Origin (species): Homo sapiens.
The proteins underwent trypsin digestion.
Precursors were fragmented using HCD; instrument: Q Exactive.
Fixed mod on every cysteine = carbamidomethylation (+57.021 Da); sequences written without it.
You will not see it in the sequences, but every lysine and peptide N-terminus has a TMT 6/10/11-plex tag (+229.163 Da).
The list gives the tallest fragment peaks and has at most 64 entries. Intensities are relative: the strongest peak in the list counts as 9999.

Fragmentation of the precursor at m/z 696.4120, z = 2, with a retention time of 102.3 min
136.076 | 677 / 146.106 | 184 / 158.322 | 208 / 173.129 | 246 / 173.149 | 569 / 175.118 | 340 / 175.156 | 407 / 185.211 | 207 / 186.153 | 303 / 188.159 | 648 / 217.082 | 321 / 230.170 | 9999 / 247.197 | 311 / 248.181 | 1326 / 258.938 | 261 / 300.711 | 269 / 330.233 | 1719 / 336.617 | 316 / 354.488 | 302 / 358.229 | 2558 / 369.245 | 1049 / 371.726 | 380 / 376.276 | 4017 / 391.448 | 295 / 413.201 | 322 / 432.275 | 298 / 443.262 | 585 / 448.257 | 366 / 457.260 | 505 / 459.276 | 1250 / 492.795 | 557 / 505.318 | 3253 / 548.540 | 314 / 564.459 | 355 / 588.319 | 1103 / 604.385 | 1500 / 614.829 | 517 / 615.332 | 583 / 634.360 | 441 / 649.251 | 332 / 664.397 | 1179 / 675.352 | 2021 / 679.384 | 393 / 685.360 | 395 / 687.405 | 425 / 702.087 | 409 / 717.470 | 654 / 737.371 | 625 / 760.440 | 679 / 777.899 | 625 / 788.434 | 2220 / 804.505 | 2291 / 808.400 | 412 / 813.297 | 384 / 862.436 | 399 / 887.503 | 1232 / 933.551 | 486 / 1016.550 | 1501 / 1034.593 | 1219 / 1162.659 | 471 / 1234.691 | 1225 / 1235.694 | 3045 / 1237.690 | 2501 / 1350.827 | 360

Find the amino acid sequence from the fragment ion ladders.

The uncharged mass of the precursor at m/z 696.4120 (2+) is 1390.809 Da.

y-ion series, C-terminus onward, starting at 19.018 (water plus a proton):
y1 376.276: +357.258 = K(+229.16)
y2 505.318: +129.042 = E
y3 604.385: +99.067 = V
y4 717.470: +113.085 = L/I
y5 804.505: +87.035 = S
y6 933.551: +129.046 = E
y7 1034.593: +101.042 = T
Step from the last y ion to MH+: 357.22 = Q with the terminal +229.16

b series, N-terminal end first, starting from the mass of a proton (1.007):
b1 358.229: +357.222 = Q with the terminal +229.16
b2 459.276: +101.047 = T
b3 588.319: +129.043 = E
b4 675.352: +87.033 = S
b5 788.434: +113.082 = L/I
b6 887.503: +99.069 = V
b7 1016.550: +129.047 = E
From the end of the b ladder to the whole peptide (MH+, less water): 357.26 = K(+229.16)

QTESLVEK is the matched peptide, and its calculated mass is 1390.807 Da. The masses do not tell L from I, so that choice is not read from the ladders.

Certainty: high
Peak identities: {"230.170": "cleaved tag", "376.276": "y1", "505.318": "y2", "358.229": "b1", "804.505": "y5", "788.434": "b5", "675.352": "b4", "330.233": "a1", "1016.550": "b7", "604.385": "y3", "459.276": "b2", "887.503": "b6", "1034.593": "y7", "588.319": "b3", "760.440": "a5", "717.470": "y4", "933.551": "y6", "687.405": "precursor-H2O²⁺", "217.082": "ES internal"}